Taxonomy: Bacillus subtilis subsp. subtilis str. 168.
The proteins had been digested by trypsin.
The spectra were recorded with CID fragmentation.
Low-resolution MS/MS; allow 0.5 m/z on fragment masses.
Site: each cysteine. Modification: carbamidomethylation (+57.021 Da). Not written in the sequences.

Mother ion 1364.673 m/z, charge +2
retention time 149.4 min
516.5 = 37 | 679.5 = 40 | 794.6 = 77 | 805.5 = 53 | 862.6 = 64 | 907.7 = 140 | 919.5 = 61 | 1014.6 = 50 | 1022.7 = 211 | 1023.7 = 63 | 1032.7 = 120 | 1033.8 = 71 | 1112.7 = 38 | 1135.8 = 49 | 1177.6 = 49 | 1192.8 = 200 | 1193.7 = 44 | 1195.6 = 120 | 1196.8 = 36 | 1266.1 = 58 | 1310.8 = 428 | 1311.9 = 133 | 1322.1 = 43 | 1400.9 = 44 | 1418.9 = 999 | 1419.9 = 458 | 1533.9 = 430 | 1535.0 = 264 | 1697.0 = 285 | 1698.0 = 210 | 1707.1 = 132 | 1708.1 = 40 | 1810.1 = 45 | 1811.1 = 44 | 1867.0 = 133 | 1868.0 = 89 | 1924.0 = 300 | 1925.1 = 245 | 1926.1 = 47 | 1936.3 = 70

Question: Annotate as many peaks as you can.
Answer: 1418.9 [y12]; 1419.9 [y12 M+1]; 1533.9 [y13]; 1310.8 [b13]; 1924.0 [y17]; 1697.0 [y14]; 1535.0 [y13 M+1]; 1925.1 [y17 M+1]; 1022.7 [y8]; 1698.0 [y14 M+1]; 1192.8 [y10]; 907.7 [y7]; 1311.9 [b13 M+1]; 1867.0 [y16]; 1707.1 [b17]; 1032.7 [b11]; 1195.6 [b12]; 1868.0 [y16 M+1]; 794.6 [y6]; 1033.8 [b11 M+1]; 862.6 [b9]; 1023.7 [y8 M+1]; 919.5 [b10]; 805.5 [b8]; 1014.6 [b11-H2O]; 1177.6 [b12-H2O]; 1135.8 [y9]; 1810.1 [y15]; 1400.9 [y12-H2O]; 1811.1 [y15 M+1]; 1193.7 [y10 M+1]; 1708.1 [b17 M+1]; 679.5 [y5]; 516.5 [y4]; 1196.8 [b12 M+1]

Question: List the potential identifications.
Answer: VVGISDAYGGLYDPEGLDIDYLLDR
Probability: 99%

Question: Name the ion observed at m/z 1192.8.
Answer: That's y10 at m/z 1192.8, in other words the last 10 residues (GLDIDYLLDR), charge 1+.

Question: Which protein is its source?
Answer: Cryptic catabolic NAD-specific glutamate dehydrogenase GudB (gudB, P50735), residues 250 to 274.